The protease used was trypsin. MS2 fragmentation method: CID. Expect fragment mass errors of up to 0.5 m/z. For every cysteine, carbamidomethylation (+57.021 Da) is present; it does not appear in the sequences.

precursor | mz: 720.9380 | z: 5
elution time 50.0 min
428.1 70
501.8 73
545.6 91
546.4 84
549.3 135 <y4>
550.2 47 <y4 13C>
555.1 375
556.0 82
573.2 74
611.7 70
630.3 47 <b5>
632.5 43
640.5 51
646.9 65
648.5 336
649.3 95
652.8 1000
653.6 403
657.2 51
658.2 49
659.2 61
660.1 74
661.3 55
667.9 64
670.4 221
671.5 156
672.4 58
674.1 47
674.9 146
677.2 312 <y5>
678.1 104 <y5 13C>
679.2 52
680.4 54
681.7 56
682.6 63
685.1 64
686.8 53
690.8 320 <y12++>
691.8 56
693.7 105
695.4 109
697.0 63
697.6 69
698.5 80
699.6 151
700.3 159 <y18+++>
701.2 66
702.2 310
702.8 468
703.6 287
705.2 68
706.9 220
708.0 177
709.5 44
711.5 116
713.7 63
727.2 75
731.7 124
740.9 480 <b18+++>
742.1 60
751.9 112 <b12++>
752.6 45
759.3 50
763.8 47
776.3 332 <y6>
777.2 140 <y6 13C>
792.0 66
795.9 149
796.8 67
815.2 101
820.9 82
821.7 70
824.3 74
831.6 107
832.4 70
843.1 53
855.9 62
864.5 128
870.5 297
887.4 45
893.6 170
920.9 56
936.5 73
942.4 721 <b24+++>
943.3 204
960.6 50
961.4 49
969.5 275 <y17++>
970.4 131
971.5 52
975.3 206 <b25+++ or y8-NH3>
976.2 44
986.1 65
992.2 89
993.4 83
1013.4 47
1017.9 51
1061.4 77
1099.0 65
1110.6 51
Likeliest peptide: RESEKENYLSEHCPPLHIPGSM[+15.9949]SEVQELCK isolated at M+1
Est. probability: 85%
Modified residues: oxidation on M22
Calculated mass: 3598.6491 Da
Backbone bonds with an ion: 7 of 29
Observed mass: 3599.654 Da (M+1 peak)
Order not fixed by the main ion series: R1-K5, E6-H12, P14-I18, P19-E24, E27-K30